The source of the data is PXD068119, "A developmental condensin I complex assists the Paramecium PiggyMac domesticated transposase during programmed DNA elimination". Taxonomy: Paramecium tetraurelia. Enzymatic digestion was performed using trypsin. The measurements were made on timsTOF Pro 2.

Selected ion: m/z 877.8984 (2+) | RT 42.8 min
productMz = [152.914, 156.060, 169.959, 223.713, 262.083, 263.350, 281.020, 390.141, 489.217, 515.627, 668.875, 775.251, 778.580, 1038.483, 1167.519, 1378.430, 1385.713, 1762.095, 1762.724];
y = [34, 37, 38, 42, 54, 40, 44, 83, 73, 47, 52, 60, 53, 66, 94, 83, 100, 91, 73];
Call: [Carbamidomethyl]-M[Oxidation]GQVVEADNLGEEYK 0.40; else other 0.60
Observed mass: 1753.782 Da
Labelled peaks:
b2	262.083
b3	390.141
b4	489.217
y9	1038.483
y10	1167.519